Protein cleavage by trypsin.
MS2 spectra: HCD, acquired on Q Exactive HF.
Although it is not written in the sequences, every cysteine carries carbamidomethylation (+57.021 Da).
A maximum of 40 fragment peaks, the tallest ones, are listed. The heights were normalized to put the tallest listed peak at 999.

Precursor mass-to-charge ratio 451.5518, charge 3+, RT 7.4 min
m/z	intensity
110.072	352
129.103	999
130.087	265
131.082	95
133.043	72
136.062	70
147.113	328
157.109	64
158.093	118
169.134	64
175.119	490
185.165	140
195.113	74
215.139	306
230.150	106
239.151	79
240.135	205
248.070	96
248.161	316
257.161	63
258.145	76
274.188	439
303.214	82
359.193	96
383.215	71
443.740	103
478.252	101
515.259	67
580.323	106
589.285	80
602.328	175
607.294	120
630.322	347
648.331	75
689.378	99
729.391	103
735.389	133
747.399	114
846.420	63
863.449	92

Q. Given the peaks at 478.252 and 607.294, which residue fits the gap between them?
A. Measured gap 129.042 versus residue mass 129.043: a match to glutamate (E).

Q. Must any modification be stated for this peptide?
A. No, none.

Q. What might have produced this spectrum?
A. LESCQKETETK
ID confidence: 99%
Other possibilities: none found

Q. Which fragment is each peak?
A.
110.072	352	?
129.103	999	y1-H2O+
130.087	265	y1-NH3+
131.082	95	?
133.043	72	imm. C(cam)
136.062	70	?
147.113	328	y1+
157.109	64	?
158.093	118	?
169.134	64	?
175.119	490	?
185.165	140	?
195.113	74	?
215.139	306	a2+
230.150	106	y2-H2O+
239.151	79	?
240.135	205	?
248.070	96	?
248.161	316	y2+
257.161	63	?
258.145	76	?
274.188	439	?
303.214	82	?
359.193	96	y3-H2O+
383.215	71	?
443.740	103	?
478.252	101	y4+
515.259	67	?
580.323	106	?
589.285	80	y5-H2O+
602.328	175	?
607.294	120	y5+
630.322	347	?
648.331	75	?
689.378	99	?
729.391	103	?
735.389	133	y6+
747.399	114	?
846.420	63	y7-NH3+
863.449	92	y7+

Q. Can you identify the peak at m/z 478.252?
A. Ion y4+ is the peak at m/z 478.252: the last 4 residues (TETK), charge 1+.

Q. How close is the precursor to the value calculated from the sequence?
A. The error is +3.4 ppm, given a calculated m/z of 451.5503.